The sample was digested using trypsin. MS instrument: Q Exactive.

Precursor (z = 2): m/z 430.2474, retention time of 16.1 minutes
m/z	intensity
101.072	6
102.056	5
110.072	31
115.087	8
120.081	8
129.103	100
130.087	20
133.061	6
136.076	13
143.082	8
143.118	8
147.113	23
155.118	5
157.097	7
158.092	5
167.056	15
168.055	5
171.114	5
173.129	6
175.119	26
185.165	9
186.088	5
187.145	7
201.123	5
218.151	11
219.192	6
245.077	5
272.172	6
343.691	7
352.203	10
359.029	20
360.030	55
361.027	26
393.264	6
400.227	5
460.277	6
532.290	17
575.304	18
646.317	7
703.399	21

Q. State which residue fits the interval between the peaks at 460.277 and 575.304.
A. The gap amounts to 115.027; the matching residue is aspartate (D) at residue mass 115.027.

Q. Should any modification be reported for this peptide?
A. Negative.

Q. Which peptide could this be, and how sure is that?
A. GVKDELAK
Estimated confidence: 99%
Alternative assignments: none found

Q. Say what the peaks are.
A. 102.056 is E immonium, 129.103 is a2, 130.087 is y1-NH3, 147.113 is y1, 157.097 is b2, 201.123 is y2-NH3, 218.151 is y2, 245.077 is int. DE, 343.691 is y6-NH3 2+, 352.203 is y6 2+, 460.277 is y4, 575.304 is y5, 703.399 is y6

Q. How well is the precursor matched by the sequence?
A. With a calculated m/z of 430.2478, the error comes to -1.0 ppm.